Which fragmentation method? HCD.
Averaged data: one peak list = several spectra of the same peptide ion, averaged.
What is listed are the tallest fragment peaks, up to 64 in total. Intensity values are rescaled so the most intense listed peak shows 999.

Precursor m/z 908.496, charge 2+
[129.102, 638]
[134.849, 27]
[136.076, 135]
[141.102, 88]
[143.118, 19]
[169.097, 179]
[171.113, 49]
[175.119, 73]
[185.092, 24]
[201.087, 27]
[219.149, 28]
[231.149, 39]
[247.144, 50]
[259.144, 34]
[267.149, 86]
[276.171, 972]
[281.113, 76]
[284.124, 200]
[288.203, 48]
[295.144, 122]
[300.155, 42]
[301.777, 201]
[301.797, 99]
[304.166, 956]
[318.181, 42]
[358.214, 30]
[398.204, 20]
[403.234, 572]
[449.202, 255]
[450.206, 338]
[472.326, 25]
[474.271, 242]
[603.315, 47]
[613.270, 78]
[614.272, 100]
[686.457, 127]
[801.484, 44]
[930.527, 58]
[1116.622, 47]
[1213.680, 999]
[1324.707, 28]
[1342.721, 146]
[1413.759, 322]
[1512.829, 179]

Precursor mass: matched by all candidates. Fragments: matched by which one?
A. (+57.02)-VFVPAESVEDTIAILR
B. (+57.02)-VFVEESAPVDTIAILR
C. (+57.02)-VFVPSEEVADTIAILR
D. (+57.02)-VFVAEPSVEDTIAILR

Answer: D

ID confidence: 0.99
What each peak is:
- y1+, 175.12
- y2+, 288.20
- y4+, 472.33
- y6+, 686.46
- y7+, 801.48
- y8+, 930.53
- y10+, 1116.62
- y11+, 1213.68
- y12+, 1342.72
- y13+, 1413.76
- y14+, 1512.83
- b2+, 304.17
- b3+, 403.23
- b4+, 474.27
- b5+, 603.32
- y12-H2O+, 1324.71
- a1+, 129.10
- a2+, 276.17
- int. VA-CO, 143.12
- int. VA, 171.11
- int. PS, 185.09
- int. AE, 201.09
- int. FV-CO, 219.15
- int. FV, 247.14
- int. VAE, 300.16
- int. FVA, 318.18